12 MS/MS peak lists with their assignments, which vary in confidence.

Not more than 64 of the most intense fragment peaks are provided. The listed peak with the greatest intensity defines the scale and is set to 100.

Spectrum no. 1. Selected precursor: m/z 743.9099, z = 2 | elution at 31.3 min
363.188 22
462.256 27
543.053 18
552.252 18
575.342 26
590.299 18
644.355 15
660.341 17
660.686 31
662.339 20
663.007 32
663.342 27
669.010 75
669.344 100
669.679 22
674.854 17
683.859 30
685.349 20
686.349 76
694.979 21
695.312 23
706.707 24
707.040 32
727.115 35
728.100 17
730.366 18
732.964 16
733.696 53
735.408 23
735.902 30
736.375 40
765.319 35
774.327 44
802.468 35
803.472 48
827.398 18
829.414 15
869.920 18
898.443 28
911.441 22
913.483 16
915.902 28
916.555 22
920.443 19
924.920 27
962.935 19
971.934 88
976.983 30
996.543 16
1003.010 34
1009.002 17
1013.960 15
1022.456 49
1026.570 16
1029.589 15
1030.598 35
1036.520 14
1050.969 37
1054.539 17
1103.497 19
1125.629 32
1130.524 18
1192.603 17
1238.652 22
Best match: LSEQNINIIVTDK, 90%
Modified residues: none; Monoisotopic mass: 1485.8039 Da; Share of listed intensity explained: 9%
Ions assigned: y3 = 363.188 | y4 = 462.256 | y5 = 575.342 | b6 = 685.349 | p-17^2 = 735.408 | y7 = 802.468 | y9 = 1029.589

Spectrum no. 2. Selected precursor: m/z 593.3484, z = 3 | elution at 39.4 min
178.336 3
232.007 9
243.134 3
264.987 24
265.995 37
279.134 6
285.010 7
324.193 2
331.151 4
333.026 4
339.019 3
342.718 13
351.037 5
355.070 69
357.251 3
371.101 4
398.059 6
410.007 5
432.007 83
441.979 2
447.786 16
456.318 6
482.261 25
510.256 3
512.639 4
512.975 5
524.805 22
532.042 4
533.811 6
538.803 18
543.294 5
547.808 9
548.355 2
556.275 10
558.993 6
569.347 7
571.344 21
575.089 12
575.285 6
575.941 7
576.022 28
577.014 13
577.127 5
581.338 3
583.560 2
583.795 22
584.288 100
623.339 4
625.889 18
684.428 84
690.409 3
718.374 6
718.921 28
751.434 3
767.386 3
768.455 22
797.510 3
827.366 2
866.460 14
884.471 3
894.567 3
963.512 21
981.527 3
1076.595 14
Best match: ELVGEIKDPIIDVPLK, 99%
Modified residues: none; Monoisotopic mass: 1777.0237 Da; Share of listed intensity explained: 40%
Ions assigned: b2 = 243.134 | b3-18 = 324.193 | y6^2 = 342.718 | y3 = 357.251 | y8^2 = 447.786 | y4 = 456.318 | b9-18^2 = 482.261 | b5-18 = 510.256 | y14^3 = 512.639 | y14^3 M+1 = 512.975 | b10-18^2 = 538.803 | b10^2 = 547.808 | y10^2 = 569.347 | y5 = 571.344 | b6-18 = 623.339 | y11^2 = 625.889 | y6 = 684.428 | y12^2 = 690.409 | y13^2 = 718.921 | b7-18 = 751.434 | y14^2 = 768.455 | y7 = 797.510 | b8-18 = 866.460 | b8 = 884.471 | y8 = 894.567 | b9-18 = 963.512 | b9 = 981.527 | b10-18 = 1076.595

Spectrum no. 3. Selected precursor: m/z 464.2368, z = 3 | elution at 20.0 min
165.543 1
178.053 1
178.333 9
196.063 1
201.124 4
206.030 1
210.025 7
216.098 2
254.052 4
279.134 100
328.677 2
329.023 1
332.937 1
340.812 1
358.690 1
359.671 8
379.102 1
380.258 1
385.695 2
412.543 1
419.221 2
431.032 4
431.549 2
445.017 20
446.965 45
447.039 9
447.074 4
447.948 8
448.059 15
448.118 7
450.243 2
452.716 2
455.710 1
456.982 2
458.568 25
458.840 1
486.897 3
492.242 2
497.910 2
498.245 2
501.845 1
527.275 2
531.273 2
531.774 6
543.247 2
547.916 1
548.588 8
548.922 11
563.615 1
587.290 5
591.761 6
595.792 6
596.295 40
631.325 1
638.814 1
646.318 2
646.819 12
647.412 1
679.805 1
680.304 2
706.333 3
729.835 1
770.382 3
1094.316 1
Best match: VTEYLESHISGR, 90%
Modified residues: none; Monoisotopic mass: 1389.6888 Da; Share of listed intensity explained: 4%
Ions assigned: b2 = 201.124 | y6^2 = 328.677 | y9^2 = 531.273 | y10^2 = 595.792 | y11^2 = 646.318

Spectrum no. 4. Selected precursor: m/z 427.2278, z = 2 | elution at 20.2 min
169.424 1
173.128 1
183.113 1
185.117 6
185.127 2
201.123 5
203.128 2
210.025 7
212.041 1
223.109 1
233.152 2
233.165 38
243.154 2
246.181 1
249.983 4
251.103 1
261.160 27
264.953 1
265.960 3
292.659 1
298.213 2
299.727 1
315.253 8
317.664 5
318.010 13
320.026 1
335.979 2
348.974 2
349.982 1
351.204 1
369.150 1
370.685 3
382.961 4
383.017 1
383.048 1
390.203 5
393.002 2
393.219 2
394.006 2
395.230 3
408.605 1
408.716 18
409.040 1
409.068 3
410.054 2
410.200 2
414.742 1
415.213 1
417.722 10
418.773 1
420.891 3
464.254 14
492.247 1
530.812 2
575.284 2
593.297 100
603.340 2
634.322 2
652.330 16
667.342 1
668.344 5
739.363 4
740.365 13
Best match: LFEAM[Oxidation]VK, 95%
Modified residues: oxidation on M5; Monoisotopic mass: 852.4415 Da; Share of listed intensity explained: 55%
Ions assigned: a2 = 233.165 | y2 = 246.181 | b2 = 261.160 | y6^2 = 370.685 | b3 = 390.203 | y3 = 393.219 | p-64^2 = 395.230 | y4 = 464.254 | y5-18 = 575.284 | y5 = 593.297 | y6 = 740.365

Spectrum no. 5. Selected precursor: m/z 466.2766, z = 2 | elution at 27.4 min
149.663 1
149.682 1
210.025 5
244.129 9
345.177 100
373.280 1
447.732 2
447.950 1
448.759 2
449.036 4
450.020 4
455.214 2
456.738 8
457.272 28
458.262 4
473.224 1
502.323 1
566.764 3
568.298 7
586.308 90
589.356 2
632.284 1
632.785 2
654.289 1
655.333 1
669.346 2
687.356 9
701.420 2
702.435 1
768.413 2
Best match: QTLSEILK, 90%
Modified residues: none; Monoisotopic mass: 930.5386 Da; Share of listed intensity explained: 12%
Ions assigned: y3 = 373.280 | p-18^2 = 457.272 | y4 = 502.323 | y5 = 589.356 | b6-17 = 655.333 | y6 = 702.435 | b7-17 = 768.413

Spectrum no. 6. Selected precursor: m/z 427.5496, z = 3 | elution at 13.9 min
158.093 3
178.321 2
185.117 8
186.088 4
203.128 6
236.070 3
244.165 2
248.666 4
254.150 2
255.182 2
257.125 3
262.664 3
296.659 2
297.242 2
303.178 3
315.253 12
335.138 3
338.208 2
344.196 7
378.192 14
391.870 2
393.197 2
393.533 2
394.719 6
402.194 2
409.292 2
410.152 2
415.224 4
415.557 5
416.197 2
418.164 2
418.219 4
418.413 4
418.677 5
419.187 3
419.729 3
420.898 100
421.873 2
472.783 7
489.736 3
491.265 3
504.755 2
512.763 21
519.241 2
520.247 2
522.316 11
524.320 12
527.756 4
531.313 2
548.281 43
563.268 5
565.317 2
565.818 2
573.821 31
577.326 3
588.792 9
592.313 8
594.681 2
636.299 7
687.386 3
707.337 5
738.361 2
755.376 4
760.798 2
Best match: NAAGEIIHGDQR, 90%
Modified residues: none; Monoisotopic mass: 1279.6269 Da; Share of listed intensity explained: 20%
Ions assigned: a2 = 158.093 | b2 = 186.088 | b3 = 257.125 | y2 = 303.178 | y7^2 = 419.729 | p-17^3 = 421.873 | b10^2 = 489.736 | y9^2 = 512.763 | y10^2 = 548.281

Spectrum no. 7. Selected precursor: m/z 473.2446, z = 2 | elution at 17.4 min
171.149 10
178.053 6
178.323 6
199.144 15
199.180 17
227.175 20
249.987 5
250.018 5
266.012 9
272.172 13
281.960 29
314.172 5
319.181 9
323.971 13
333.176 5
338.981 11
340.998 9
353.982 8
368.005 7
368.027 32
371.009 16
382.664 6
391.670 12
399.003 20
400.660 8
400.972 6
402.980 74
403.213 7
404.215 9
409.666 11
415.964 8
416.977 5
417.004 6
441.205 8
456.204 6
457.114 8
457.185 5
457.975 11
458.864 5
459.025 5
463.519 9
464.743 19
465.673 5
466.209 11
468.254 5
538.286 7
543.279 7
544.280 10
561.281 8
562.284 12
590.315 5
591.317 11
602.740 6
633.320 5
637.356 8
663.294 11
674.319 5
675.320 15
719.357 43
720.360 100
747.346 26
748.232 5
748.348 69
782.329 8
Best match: VVDASAMPR, 90%
Modified residues: none; Monoisotopic mass: 944.4750 Da; Share of listed intensity explained: 11%
Ions assigned: a2 = 171.149 | b2 = 199.144 | y2 = 272.172 | b3 = 314.172 | y3 = 403.213 | b6 = 543.279 | y5 = 561.281 | b7 = 674.319 | y7 = 747.346

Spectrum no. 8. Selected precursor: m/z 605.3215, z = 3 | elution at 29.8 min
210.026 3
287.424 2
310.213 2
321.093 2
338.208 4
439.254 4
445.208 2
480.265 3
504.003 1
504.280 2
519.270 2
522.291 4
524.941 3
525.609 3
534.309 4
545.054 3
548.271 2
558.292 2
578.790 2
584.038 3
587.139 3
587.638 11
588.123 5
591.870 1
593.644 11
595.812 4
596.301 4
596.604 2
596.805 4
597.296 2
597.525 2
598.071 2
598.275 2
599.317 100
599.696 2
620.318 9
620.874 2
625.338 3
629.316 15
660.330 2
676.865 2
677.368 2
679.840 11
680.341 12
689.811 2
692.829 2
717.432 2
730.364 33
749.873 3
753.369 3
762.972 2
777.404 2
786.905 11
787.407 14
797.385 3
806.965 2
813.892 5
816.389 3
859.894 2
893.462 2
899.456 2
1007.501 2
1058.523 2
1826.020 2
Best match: QLITTTEGTMIIEHAR, 90%
Modified residues: none; Monoisotopic mass: 1812.9404 Da; Share of listed intensity explained: 59%
Ions assigned: b3-17 = 338.208 | b4-17 = 439.254 | y14^3 = 524.941 | y10^2 = 578.790 | p-18^3 = 599.317 | y5 = 625.338 | y11^2 = 629.316 | y12^2 = 679.840 | y12^2 M+1 = 680.341 | y13^2 = 730.364 | y14^2 = 786.905 | y14^2 M+1 = 787.407 | b10-18 = 1058.523

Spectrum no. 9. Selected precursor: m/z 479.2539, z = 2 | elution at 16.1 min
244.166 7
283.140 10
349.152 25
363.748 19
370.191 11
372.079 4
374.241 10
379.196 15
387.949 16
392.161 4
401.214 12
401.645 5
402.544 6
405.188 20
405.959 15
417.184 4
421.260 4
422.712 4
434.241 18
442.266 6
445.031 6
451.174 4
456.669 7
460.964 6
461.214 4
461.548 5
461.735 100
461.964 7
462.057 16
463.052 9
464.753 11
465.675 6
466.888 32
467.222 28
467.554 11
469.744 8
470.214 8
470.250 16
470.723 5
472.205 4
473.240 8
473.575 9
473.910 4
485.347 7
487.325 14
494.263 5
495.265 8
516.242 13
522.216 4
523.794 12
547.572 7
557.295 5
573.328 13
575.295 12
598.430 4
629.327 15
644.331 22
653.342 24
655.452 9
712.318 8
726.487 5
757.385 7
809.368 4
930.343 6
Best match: LSQIDPER, 90%
Modified residues: none; Monoisotopic mass: 956.4927 Da; Share of listed intensity explained: 14%
Ions assigned: y6-18^2 = 370.191 | y6^2 = 379.196 | y3 = 401.214 | y7^2 = 422.712 | b4 = 442.266 | p-18^2 = 470.250 | y4 = 516.242 | b5 = 557.295 | y5 = 629.327 | y6 = 757.385

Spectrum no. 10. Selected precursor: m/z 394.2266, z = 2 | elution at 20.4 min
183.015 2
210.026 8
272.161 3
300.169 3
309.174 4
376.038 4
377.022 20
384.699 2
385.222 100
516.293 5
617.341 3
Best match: VATPFPR, 85%; alternatively something else, 15%
Modified residues: none; Monoisotopic mass: 786.4388 Da; Share of listed intensity explained: 77%
Ions assigned: b3 = 272.161 | y5-18^2 = 300.169 | y5^2 = 309.174 | p-18^2 = 385.222 | y4 = 516.293 | y5 = 617.341

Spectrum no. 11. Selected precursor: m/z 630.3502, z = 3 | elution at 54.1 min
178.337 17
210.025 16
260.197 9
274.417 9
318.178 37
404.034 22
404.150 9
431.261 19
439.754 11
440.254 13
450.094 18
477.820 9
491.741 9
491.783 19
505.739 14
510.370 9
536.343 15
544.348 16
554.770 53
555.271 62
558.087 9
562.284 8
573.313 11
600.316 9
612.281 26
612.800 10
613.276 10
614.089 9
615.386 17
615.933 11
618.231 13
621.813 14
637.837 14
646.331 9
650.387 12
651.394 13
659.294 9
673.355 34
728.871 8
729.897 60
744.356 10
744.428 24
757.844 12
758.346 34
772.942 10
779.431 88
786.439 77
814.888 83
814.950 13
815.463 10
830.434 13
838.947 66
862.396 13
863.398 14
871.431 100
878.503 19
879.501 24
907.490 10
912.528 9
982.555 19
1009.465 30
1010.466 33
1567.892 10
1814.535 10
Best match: VIITNLEQAYEALIGNK, 90%
Modified residues: none; Monoisotopic mass: 1888.0306 Da; Share of listed intensity explained: 16%
Ions assigned: y3 = 318.178 | y4 = 431.261 | y5 = 544.348 | y6 = 615.386 | y7 = 744.428 | y15-17^2 = 830.434 | y15^2 = 838.947 | y8 = 907.490 | b9 = 982.555

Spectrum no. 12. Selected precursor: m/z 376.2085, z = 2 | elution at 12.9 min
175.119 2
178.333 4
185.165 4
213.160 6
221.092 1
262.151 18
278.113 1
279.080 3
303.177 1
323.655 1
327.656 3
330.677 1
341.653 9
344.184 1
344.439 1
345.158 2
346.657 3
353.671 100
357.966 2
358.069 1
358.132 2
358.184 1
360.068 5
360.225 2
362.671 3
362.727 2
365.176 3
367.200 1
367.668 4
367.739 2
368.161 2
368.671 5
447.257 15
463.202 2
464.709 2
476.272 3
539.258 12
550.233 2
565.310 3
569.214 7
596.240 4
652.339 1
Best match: IVGYSGR, 55%; alternatively something else, 45%
Ions assigned: y1 = 175.119 | a2 = 185.165 | b2 = 213.160 | p-18^2 = 367.200 | y5 = 539.258

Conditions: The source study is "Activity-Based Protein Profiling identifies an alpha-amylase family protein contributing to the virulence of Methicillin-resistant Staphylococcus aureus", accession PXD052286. This sample is of Staphylococcus aureus origin. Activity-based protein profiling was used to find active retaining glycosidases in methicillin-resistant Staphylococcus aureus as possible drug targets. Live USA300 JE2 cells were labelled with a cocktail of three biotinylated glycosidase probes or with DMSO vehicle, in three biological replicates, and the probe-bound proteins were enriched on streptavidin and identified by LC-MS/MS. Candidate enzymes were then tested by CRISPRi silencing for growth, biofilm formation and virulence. Sample details: strain: USA300 JE2; material: cells; medium: tryptic soy agar with 100 mM MgCl2; time: 24 h growth; extract: streptavidin enrichment of probe-labelled proteins. Cleaved with trypsin. These are CID spectra acquired on LTQ Orbitrap.